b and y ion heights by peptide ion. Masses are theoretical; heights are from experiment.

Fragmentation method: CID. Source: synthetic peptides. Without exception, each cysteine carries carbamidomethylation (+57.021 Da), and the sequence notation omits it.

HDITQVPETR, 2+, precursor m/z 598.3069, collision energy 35
253.093 52 b2
276.167 47 y2
366.177 23 b3
405.209 3 y3
467.225 9 b4
502.262 99 y4
694.352 73 b6
729.389 32 y6
791.405 1 b7
830.437 96 y7
920.447 36 b8
943.521 100 y8
1021.495 2 b9
1058.548 52 y9

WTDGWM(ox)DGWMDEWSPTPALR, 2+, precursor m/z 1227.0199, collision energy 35
403.161 3 b3
456.293 21 y4
460.183 2 b4
557.341 5 y5
586.291 5 y10++
646.262 3 b5
651.811 2 y11++
654.393 69 y6
741.425 100 y7
744.851 4 y12++
773.361 3 y13++
793.297 3 b6
830.875 2 y14++
904.393 4 y15++
908.324 18 b7
927.505 33 y8
965.346 15 b8
997.432 8 y16++
1025.943 13 y17++
1056.547 38 y9
1083.456 14 y18++
1133.980 14 y19++
1151.425 16 b9
1171.574 34 y10
1282.466 8 b10
1302.615 29 y11
1397.493 19 b11
1488.694 7 y12
1526.535 8 b12
1545.715 22 y13
1660.742 16 y14
1712.615 18 b13
1799.646 17 b14
1807.778 17 y15
1993.857 2 y16
1997.747 8 b16

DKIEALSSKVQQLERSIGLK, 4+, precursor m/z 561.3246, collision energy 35
215.655 1 y4++
243.632 2 b4++
244.129 4 b2
337.221 1 y6++
357.213 4 b3
424.254 2 y11+++
466.952 2 y12+++
486.256 2 b4
495.963 5 y13+++
522.314 3 y9++
523.954 3 b14+++
524.974 10 y14+++
536.306 2 b10++
586.343 25 y10++
629.362 13 y17+++
635.878 17 y11++
642.693 1 b17+++
661.701 5 b18+++
664.364 2 b12++
667.056 100 y18+++
670.377 4 b6
673.436 1 y6
699.925 6 y12++
709.755 1 y19+++
720.906 1 b13++
743.441 8 y13++
757.409 1 b7
786.957 16 y14++
843.499 5 y15++
844.441 2 b8
879.018 14 y16++
943.539 3 y17++
992.047 4 b18++

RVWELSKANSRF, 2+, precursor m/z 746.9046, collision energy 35
322.187 8 y2
442.256 3 b3
523.262 3 y4
526.280 3 y9++
542.799 5 b9++
571.299 24 b4
586.315 1 b10++
594.299 7 y5
619.320 7 y10++
664.365 100 b11++
668.854 4 y11++
684.383 11 b5
722.394 8 y6
771.415 5 b6
809.426 7 y7
899.510 8 b7
922.510 26 y8
970.547 4 b8
1051.553 5 y9
1084.590 5 b9
1171.622 5 b10
1237.632 11 y10
1336.701 8 y11

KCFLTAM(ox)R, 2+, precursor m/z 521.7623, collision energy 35
289.133 10 b2
393.191 5 y3
457.715 24 y7++
494.239 19 y4
549.285 5 b4
607.323 17 y5
754.392 43 y6
914.422 100 y7